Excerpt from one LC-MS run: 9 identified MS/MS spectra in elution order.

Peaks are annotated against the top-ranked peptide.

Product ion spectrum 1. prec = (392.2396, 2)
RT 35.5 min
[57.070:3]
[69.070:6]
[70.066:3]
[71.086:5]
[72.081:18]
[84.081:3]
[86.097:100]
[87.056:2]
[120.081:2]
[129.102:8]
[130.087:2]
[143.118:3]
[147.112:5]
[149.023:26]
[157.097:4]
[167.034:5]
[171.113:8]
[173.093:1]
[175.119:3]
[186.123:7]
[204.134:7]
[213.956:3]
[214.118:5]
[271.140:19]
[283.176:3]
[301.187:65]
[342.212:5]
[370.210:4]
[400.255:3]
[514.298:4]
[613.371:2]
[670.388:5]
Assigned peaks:
- 147.112: y1 +K
- 204.134: y2 +G
- 301.187: y3 +P
- 400.255: y4 +V
- 514.298: y5 +N
- 613.371: y6 +V
- 670.388: y7 +G
- 171.113: b2 +IG
- 129.102: y1-H2O
- 130.087: y1-NH3
- 186.123: y2-H2O
- 283.176: y3-H2O
- 143.118: a2
- 157.097: int. GV
- 214.118: int. VN
- 271.140: int. GVN
- 370.210: int. GVNV
- 70.066: immonium P
- 72.081: immonium V
- 84.081: immonium K-NH3
- 86.097: immonium L/I
- 87.056: immonium N
Putative peptide: IGVNVPGK
P(correct): 0.99
Calculated monoisotopic mass: 782.4650 Da
Precursor neutral mass: 782.465 Da
Order taken from the database: none

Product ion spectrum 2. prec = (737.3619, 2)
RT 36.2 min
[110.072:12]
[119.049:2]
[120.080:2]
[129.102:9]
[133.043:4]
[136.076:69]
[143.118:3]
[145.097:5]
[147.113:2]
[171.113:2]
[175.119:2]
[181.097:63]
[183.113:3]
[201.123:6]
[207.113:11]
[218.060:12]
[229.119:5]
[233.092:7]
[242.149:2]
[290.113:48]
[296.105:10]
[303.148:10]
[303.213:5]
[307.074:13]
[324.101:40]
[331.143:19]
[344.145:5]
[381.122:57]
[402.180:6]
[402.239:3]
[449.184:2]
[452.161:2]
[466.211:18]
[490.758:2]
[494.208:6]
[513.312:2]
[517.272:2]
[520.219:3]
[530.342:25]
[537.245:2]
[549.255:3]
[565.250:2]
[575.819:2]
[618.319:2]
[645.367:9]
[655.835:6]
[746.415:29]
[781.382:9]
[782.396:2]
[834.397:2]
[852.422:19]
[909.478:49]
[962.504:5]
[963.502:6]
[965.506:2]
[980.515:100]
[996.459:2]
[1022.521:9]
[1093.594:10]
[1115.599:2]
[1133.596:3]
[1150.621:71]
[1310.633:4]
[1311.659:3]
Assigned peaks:
- 147.113: y1 +K
- 303.213: y2 +R
- 530.342: y4 +QV
- 645.367: y5 +D
- 746.415: y6 +T
- 909.478: y7 +Y
- 980.515: y8 +A
- 490.758: y8^2+
- 1093.594: y9 +I
- 1150.621: y10 +G
- 575.819: y10^2+
- 1310.633: y11 +C[Carbamidomethyl]
- 655.835: y11^2+
- 324.101: b2 +YC[Carbamidomethyl]
- 381.122: b3 +G
- 494.208: b4 +I
- 565.250: b5 +A
- 129.102: y1-H2O
- 513.312: y4-NH3
- 962.504: y8-H2O
- 963.502: y8-NH3
- 1133.596: y10-NH3
- 296.105: a2
- 466.211: a4
- 537.245: a5
- 143.118: int. GI-CO
- 171.113: int. GI
- 218.060: int. C[Carbamidomethyl]G
- 242.149: int. GIA
- 331.143: int. C[Carbamidomethyl]GI
- 402.180: int. C[Carbamidomethyl]GIA
- 133.043: immonium C(cam)
- 136.076: immonium Y
Putative peptide: YC[Carbamidomethyl]GIAYTDQVRK
P(correct): 0.99
Calculated monoisotopic mass: 1472.7082 Da
Precursor neutral mass: 1472.709 Da
Order taken from the database: Q9-V10

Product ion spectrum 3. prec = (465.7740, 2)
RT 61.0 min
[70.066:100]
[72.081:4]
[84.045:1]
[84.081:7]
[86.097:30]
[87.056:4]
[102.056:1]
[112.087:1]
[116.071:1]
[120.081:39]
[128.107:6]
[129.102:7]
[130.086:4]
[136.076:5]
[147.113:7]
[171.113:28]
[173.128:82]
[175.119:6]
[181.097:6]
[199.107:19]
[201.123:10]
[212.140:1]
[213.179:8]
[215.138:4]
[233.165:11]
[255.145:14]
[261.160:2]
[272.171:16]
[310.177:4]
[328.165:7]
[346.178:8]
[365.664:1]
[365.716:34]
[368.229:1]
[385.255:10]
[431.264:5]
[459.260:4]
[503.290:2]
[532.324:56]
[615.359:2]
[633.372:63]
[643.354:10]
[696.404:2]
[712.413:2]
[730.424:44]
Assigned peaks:
- 175.119: y1 +R
- 272.171: y2 +P
- 385.255: y3 +I
- 532.324: y4 +F
- 633.372: y5 +T
- 730.424: y6 +P
- 365.716: y6^2+
- 201.123: b2 +SI
- 255.145: y2-NH3
- 368.229: y3-NH3
- 615.359: y5-H2O
- 712.413: y6-H2O
- 173.128: a2
- 171.113: int. PT-CO
- 181.097: int. PT-H2O
- 199.107: int. PT
- 233.165: int. FI-CO
- 261.160: int. FI
- 328.165: int. PTF-H2O
- 346.178: int. PTF
- 459.260: int. IPTF
- 70.066: immonium P
- 86.097: immonium L/I
- 112.087: immonium R-NH3
- 120.081: immonium F
Putative peptide: SIPTFIPR
P(correct): 0.99
Calculated monoisotopic mass: 929.5335 Da
Protein: Uncharacterized protein (DPMN_041665, A0A9D4HWE7)
Location: 52-59
Precursor neutral mass: 929.533 Da
Order taken from the database: S1-I2

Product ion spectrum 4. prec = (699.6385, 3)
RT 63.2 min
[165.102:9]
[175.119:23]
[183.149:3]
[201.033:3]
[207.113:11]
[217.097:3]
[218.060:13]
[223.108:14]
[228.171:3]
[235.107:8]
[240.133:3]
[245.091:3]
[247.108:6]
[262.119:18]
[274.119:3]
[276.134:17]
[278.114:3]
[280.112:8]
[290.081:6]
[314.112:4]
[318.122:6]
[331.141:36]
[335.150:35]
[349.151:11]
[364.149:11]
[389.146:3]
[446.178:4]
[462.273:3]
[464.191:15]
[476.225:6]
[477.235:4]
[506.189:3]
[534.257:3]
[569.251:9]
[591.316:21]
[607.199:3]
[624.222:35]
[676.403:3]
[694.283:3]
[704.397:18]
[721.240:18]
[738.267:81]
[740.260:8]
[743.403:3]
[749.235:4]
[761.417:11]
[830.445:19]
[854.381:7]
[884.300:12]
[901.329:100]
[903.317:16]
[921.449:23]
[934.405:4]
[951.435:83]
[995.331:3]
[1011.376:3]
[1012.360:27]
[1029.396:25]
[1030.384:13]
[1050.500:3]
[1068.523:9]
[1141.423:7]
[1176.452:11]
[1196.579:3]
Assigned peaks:
- 175.119: y1 +R
- 335.150: y2 +C[Carbamidomethyl]
- 464.191: y3 +E
- 624.222: y4 +C[Carbamidomethyl]
- 738.267: y5 +N
- 901.329: y6 +Y
- 1029.396: y7 +Q
- 1176.452: y8 +F
- 228.171: b2 +KV
- 462.273: b4 +SF
- 591.316: b5 +E
- 704.397: b6 +L
- 761.417: b7 +G
- 921.449: b8 +C[Carbamidomethyl]
- 1068.523: b9 +F
- 1196.579: b10 +Q
- 318.122: y2-NH3
- 446.178: y3-H2O
- 607.199: y4-NH3
- 721.240: y5-NH3
- 884.300: y6-NH3
- 1011.376: y7-H2O
- 1012.360: y7-NH3
- 506.189: y7-H2O^2+
- 743.403: b7-H2O
- 1050.500: b9-H2O
- 676.403: a6
- 207.113: int. SF-CO
- 217.097: int. SF-H2O
- 218.060: int. GC[Carbamidomethyl]
- 235.107: int. SF
- 276.134: int. FQ
- 278.114: int. YN
- 290.081: int. C[Carbamidomethyl]E
- 331.141: int. LGC[Carbamidomethyl]
- 364.149: int. SFE
- 477.235: int. SFEL
Putative peptide: KVSFELGC[Carbamidomethyl]FQYNC[Carbamidomethyl]EC[Carbamidomethyl]R
P(correct): 0.99
Calculated monoisotopic mass: 2095.8914 Da
Protein: Uncharacterized protein (DPMN_031327, A0A9D4RIZ7)
Location: 14-29
Precursor neutral mass: 2095.894 Da
Order taken from the database: K1-V2, S3-F4

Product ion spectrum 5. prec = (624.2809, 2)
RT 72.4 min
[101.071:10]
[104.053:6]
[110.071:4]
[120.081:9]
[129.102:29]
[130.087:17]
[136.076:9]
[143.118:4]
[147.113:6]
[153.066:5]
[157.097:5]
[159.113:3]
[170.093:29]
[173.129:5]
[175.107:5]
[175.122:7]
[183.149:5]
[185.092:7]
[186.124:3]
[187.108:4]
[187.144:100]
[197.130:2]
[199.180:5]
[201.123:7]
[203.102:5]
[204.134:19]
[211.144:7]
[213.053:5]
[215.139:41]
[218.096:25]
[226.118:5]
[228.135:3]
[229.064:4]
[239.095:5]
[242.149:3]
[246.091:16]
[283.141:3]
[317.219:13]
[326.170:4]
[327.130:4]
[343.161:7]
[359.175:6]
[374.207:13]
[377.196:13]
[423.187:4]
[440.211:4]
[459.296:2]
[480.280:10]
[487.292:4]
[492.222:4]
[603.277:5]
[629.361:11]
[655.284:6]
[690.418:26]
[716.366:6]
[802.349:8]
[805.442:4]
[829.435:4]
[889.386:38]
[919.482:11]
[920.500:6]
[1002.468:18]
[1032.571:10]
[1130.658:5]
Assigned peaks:
- 377.196: y3 +MAR
- 492.222: y4 +D
- 655.284: y5 +Y
- 802.349: y6 +F
- 889.386: y7 +S
- 1002.468: y8 +I
- 246.091: b2 +NM
- 359.175: b3 +I
- 229.064: b2-NH3
- 218.096: a2
- 104.053: immonium M
- 120.081: immonium F
- 136.076: immonium Y
Putative peptide: NMISFYDMAR
P(correct): 0.99
Calculated monoisotopic mass: 1246.5475 Da
Protein: H(+)-transporting two-sector ATPase (DPMN_076051, A0A9D3YIE1)
Location: 548-557
Precursor neutral mass: 1246.547 Da
Order taken from the database: N1-M2, M8-R10

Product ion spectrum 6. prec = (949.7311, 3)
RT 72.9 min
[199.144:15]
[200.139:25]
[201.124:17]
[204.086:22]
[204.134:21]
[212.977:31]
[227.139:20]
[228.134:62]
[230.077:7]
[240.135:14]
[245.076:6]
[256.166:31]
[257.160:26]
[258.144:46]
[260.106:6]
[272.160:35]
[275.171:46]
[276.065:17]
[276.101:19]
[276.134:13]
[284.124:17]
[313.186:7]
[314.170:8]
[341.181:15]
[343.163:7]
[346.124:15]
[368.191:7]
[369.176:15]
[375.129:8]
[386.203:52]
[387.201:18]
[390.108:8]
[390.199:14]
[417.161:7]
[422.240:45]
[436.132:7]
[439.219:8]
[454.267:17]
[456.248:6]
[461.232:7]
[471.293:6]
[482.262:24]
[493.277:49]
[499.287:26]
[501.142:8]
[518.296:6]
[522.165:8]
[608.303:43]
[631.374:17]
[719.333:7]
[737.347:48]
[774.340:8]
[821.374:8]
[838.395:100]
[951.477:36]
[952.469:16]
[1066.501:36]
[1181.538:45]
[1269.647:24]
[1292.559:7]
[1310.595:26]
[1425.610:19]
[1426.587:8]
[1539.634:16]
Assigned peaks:
- 275.171: y2 +QK
- 422.240: y3 +F
- 493.277: y4 +A
- 608.303: y5 +D
- 737.347: y6 +E
- 369.176: y6^2+
- 838.395: y7 +T
- 951.477: y8 +L
- 1066.501: y9 +D
- 1181.538: y10 +D
- 1425.610: y12 +DE
- 1539.634: y13 +N
- 272.160: b3 +SAL
- 386.203: b4 +N
- 499.287: b5 +I
- 774.340: b7 +DC[Carbamidomethyl]
- 257.160: y2-H2O
- 258.144: y2-NH3
- 719.333: y6-H2O
- 821.374: y7-NH3
- 1292.559: y11-H2O
- 368.191: b4-H2O
- 482.262: b5-NH3
- 471.293: a5
- 200.139: int. LN-CO
- 228.134: int. LN
- 230.077: int. ND
- 245.076: int. DE
- 260.106: int. C[Carbamidomethyl]V
- 276.065: int. DC[Carbamidomethyl]
- 276.101: int. M[Oxidation]Q
- 276.134: int. FQ
- 343.163: int. NID
- 346.124: int. TED
- 390.108: int. C[Carbamidomethyl]ND
- 417.161: int. TEDA
- 436.132: int. M[Oxidation]QC[Carbamidomethyl]
- 456.248: int. LNID
- 522.165: int. DC[Carbamidomethyl]VM[Oxidation]
Putative peptide: SALNIDC[Carbamidomethyl]VM[Oxidation]QC[Carbamidomethyl]NDEDDLTEDAFQK
P(correct): 0.99
Calculated monoisotopic mass: 2846.1681 Da
Protein: ADF-H domain-containing protein (DPMN_093834, A0A9D4R1D6)
Location: 105-128
Precursor neutral mass: 2846.171 Da
Order taken from the database: S1-L3, D6-C7, V8-C11, D13-E14, Q23-K24

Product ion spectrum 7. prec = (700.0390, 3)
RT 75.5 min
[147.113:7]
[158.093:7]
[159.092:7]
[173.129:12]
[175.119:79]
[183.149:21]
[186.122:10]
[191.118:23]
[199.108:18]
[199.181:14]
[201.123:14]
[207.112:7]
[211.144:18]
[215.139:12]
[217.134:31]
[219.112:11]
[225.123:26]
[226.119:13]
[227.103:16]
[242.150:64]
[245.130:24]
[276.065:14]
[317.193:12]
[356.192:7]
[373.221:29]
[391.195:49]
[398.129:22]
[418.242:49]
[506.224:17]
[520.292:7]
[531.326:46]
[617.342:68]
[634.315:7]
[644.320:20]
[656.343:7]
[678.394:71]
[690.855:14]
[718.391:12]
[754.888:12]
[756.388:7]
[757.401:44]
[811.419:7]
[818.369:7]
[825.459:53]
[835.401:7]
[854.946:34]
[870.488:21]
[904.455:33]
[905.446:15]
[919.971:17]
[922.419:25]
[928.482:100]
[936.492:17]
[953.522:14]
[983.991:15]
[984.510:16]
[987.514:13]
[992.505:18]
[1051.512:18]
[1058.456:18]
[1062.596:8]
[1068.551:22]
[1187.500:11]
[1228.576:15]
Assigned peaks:
- 175.119: y1 +R
- 317.193: y3 +AA
- 418.242: y4 +T
- 531.326: y5 +I
- 678.394: y6 +F
- 825.459: y7 +F
- 186.122: b2 +GK
- 644.320: b7
- 757.401: b8 +L
- 870.488: b9 +L
- 158.093: y1-NH3
- 242.150: int. GAL
- 391.195: int. DKF
Putative peptide: GKLC[Carbamidomethyl]GGALLC[Carbamidomethyl]DKFFITAAR
P(correct): 0.99
Calculated monoisotopic mass: 2097.0863 Da
Protein: Uncharacterized protein (DPMN_145574, A0A9D4F4A5)
Location: 471-489
Precursor neutral mass: 2097.095 Da
Order taken from the database: G1-K2, L3-A7, C10-K12

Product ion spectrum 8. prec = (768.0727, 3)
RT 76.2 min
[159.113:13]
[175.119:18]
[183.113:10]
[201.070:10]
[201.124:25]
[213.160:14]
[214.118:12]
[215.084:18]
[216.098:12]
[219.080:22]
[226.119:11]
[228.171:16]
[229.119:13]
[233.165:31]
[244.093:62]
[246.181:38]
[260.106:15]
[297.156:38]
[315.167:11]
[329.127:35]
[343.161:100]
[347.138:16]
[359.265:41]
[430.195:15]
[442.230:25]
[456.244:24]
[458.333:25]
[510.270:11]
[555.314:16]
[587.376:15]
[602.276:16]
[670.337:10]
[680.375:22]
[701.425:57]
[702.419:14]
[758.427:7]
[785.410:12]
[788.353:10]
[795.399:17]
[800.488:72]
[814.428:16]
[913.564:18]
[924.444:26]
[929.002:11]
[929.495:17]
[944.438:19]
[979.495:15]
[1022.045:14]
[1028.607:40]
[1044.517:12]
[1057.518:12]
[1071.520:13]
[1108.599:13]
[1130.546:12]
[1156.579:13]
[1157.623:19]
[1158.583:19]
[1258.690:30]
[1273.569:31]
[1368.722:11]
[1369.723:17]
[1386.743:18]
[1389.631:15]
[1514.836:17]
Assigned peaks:
- 246.181: y2 +VK
- 359.265: y3 +I
- 458.333: y4 +V
- 587.376: y5 +E
- 701.425: y6 +N
- 800.488: y7 +V
- 913.564: y8 +I
- 1028.607: y9 +D
- 1258.690: y11 +TE
- 1386.743: y12 +Q
- 1514.836: y13 +K
- 929.002: y16^2+ +NEV
- 1022.045: y18^2+ +SV
- 260.106: b3 +GAM
- 347.138: b4 +S
- 788.353: b8
- 1044.517: b10 +KQ
- 1389.631: b13 +TED
- 228.171: y2-H2O
- 1368.722: y12-H2O
- 1369.723: y12-NH3
- 329.127: b4-H2O
- 343.161: int. VNE
- 430.195: int. SVNE
- 442.230: int. VNEV
- 456.244: int. IVNE
Putative peptide: GAMSVNEVKQTEDIVNEVIVK
P(correct): 0.99
Calculated monoisotopic mass: 2301.1886 Da
Protein: Alanine--tRNA ligase (DPMN_169393, A0A9D4DV47)
Location: 479-499
Precursor neutral mass: 2301.196 Da
Order taken from the database: G1-M3, N6-V8, T11-E12, V20-K21

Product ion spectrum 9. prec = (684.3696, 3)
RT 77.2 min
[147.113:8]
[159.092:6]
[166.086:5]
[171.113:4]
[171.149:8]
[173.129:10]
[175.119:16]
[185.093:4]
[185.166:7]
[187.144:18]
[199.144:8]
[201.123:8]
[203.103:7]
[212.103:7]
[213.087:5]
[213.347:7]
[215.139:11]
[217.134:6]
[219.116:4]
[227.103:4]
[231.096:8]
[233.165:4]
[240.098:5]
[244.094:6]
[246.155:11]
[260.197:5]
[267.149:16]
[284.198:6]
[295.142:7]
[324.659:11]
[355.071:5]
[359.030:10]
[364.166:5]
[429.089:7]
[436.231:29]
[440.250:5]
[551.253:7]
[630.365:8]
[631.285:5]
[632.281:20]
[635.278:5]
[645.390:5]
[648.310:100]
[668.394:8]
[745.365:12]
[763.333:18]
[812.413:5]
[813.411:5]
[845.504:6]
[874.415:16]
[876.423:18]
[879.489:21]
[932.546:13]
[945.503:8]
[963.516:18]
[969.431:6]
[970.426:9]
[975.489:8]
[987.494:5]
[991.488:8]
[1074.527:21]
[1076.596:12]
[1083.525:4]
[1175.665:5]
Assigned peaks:
- 175.119: y1 +R
- 436.231: y3 +FN
- 551.253: y4 +D
- 648.310: y5 +P
- 324.659: y5^2+
- 763.333: y6 +D
- 876.423: y7 +I
- 975.489: y8 +V
- 963.516: b9
- 1076.596: b10 +L
- 1175.665: b11 +V
- 631.285: y5-NH3
- 945.503: b9-H2O
- 284.198: int. ALV
Putative peptide: LKYDLTGTALVIDPDFNR
P(correct): 0.90
Calculated monoisotopic mass: 2050.0735 Da
Protein: Uncharacterized protein (DPMN_187054, A0A9D4DQT3)
Location: 97-114
Precursor neutral mass: 2050.087 Da
Order taken from the database: L1-A9, F16-N17

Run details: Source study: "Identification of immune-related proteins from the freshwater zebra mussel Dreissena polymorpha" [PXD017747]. Species of origin: Dreissena polymorpha. The protease used was trypsin. Spectra from Q Exactive HF.